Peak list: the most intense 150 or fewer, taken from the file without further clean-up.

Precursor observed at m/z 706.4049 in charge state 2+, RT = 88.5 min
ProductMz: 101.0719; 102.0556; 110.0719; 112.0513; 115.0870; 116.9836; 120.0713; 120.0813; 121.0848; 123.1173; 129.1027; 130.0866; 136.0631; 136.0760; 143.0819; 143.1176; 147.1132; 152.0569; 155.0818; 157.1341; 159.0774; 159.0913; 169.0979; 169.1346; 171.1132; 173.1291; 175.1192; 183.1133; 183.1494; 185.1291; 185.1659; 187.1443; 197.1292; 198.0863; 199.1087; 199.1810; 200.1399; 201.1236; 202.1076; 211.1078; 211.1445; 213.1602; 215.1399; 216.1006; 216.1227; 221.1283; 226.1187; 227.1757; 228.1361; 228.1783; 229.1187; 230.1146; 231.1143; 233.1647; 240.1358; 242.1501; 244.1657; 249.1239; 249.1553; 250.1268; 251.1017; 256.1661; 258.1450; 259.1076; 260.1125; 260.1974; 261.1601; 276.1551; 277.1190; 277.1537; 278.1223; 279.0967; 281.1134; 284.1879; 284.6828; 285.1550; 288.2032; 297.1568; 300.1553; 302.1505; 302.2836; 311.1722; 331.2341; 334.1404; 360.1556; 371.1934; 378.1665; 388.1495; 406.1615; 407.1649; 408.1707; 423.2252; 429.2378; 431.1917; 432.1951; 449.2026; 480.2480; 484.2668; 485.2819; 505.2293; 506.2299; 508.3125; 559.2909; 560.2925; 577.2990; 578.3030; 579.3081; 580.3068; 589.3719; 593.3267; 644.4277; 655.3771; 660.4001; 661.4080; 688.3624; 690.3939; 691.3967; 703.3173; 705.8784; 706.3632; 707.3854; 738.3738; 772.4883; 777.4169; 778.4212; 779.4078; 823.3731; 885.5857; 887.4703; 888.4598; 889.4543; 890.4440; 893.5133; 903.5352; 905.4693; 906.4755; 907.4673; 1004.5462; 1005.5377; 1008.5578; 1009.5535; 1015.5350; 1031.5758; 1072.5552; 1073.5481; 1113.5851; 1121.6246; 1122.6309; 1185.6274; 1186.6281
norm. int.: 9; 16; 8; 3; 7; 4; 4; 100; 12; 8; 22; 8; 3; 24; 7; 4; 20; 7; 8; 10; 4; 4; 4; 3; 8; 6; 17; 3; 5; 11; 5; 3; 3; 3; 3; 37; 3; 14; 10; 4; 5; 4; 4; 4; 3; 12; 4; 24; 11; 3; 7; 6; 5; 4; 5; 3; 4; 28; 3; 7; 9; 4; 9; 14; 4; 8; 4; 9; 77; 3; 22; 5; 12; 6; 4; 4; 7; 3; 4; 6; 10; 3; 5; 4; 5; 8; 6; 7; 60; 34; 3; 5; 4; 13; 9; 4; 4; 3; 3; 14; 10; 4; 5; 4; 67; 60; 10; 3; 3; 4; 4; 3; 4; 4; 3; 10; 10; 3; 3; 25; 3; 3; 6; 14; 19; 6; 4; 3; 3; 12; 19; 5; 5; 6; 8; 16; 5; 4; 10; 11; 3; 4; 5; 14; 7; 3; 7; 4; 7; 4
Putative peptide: LIIGGGM[Oxidation]VFTFLK (confident)
Precursor error: +0.5 ppm
Share of listed intensity explained: 21%
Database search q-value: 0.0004
Organism: Ectocarpus siliculosus
Measured neutral mass: 1410.795 Da
Assignments: 120.0813: imm(F) | 121.0848: imm(F) 13C | 129.1027: y1-18 | 130.0866: y1-17 | 147.1132: y1 | 199.1810: a2 | 227.1757: b2 | 228.1361: int. IGG | 228.1783: b2 13C | 260.1974: y2 | 285.1550: int. IGGG | 508.3125: y4 | 593.3267: y11^2 | 655.3771: y5 | 1005.5377: b10 | 1008.5578: y10-64 | 1009.5535: y10-64 13C | 1015.5350: y9 | 1072.5552: y10 | 1185.6274: y11 | 1186.6281: y11 13C

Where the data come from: The material is from Ectocarpus siliculosus. Recorded for this sample: strain: Ec32; material: histones from isolated nuclei; extract: acid-extracted histones, SDS-PAGE gel band, protease digest. The sample was digested using trypsin. Instrument used: Q Exactive HF-X. Fragmentation used: HCD.